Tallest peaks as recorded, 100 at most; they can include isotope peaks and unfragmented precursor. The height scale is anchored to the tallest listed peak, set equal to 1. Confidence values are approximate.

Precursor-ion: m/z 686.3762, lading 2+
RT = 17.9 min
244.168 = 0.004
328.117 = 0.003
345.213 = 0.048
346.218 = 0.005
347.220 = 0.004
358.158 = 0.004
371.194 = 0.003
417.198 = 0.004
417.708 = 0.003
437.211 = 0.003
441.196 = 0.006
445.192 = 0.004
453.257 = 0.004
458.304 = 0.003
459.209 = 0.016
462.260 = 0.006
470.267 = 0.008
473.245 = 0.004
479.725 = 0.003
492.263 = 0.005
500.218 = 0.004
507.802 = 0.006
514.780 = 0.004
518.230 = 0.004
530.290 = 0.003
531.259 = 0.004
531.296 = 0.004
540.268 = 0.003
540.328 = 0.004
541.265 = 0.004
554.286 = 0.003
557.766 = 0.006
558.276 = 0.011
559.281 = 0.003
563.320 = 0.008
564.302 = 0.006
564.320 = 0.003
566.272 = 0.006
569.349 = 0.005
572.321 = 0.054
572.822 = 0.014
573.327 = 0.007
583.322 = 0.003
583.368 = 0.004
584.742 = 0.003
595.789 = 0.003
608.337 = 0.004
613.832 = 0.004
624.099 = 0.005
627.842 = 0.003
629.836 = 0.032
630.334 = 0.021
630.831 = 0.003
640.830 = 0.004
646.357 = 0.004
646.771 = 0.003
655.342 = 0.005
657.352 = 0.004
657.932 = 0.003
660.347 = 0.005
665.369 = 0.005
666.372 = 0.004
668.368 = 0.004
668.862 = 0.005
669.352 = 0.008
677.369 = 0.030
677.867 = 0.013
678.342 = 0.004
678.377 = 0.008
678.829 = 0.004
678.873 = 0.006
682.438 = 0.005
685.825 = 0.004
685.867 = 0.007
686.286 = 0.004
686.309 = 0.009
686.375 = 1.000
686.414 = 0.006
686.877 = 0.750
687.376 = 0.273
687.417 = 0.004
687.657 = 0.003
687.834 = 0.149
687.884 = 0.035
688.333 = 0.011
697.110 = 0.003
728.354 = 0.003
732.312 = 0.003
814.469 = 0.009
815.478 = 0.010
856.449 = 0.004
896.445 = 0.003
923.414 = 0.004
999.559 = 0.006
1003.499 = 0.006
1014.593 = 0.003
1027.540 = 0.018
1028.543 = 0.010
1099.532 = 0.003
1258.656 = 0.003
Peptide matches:
1. IDETVKNNIPTK (confidence 99%)
Calculated monoisotopic mass: 1370.7405 Da; Intensity explained: 83%; Cleavages seen: 7 of 11; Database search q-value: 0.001; Source protein: Fibrinogen beta chain (FGB, P02676); Position in protein: 160-171; Peptide ends: one end was not made by the enzyme
Labelled peaks: 345.213 y3 | 458.304 y4 | 814.469 y7 | 1014.593 y9 | 507.802 y9++ | 572.321 y10++ | 1258.656 y11 | 629.836 y11++ | 358.158 b3 | 459.209 b4 | 558.276 b5 | 1027.540 b9 | 563.320 y10-H2O++ | 441.196 b4-H2O | 540.268 b5-H2O | 668.368 b6-H2O | 669.352 b6-NH3 | 896.445 b8-H2O | 554.286 b10-NH3++ | 677.369 precursor-H2O++ | 686.375 precursor++ | 445.192 int(DETV) | 346.218 y3 M+1 | 559.281 b5 M+1 | 572.822 y10++ M+1 | 573.327 y10++ M+2 | 630.334 y11++ M+1 | 630.831 y11++ M+2 | 677.867 precursor-H2O++ M+1 | 686.877 precursor++ M+1 | 687.376 precursor++ M+2 | 1028.543 b9 M+1

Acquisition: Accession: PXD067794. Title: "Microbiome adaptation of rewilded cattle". Sample origin: Bos taurus. Sample conditions: material: feces; setting: rewilded free-ranging herd, forest and coastal foraging; extract: microbial cell protein, in-gel tryptic digest. Enzyme used for proteolysis: trypsin. Spectra from timsTOF Pro.